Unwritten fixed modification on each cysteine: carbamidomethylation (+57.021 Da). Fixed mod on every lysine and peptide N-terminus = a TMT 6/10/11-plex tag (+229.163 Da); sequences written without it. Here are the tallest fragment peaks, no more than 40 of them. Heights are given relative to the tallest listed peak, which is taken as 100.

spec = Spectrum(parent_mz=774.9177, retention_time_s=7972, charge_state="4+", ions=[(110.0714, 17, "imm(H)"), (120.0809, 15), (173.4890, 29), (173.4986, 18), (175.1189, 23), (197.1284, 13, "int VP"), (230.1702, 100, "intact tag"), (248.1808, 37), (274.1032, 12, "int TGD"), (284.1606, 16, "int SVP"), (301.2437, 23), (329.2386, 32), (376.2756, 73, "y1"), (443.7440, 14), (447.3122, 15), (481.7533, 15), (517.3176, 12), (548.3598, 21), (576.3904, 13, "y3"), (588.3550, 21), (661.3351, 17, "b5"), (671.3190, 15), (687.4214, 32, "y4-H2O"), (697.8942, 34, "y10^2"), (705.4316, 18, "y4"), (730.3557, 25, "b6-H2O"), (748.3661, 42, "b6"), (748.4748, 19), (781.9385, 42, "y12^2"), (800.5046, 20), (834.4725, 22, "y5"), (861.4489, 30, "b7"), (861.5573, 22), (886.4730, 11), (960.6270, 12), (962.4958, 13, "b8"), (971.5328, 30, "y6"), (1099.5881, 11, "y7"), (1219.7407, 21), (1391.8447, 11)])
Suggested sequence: GDTSASITGDTLSVPAPVVQHEESIK
Estimated confidence: highly likely
Mods: only the fixed ones; Monoisotopic mass: 3095.6392 Da; Share of listed intensity explained: 58%; Cleavages seen: 12 of 25; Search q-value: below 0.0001; Order not shown by the fragments: G1-A5, G9-V14, P15-A16, P17-V19, S24-I25
Probably co-isolated: VSTAVLSITAK, 2+, precursor 774.49. Ions: 447.31: y2; 517.32: b3; 548.36: y3; 588.36: b4; 748.47: y5; 800.50: b6; 861.56: y6; 960.63: y7; 1219.74: y10

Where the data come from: Taxon: Sus scrofa domesticus. Sample conditions: strain: Large White; material: myocardial tissue. The protein sample was treated with trypsin for digestion. Fragment spectra were generated by HCD and measured on Orbitrap Fusion.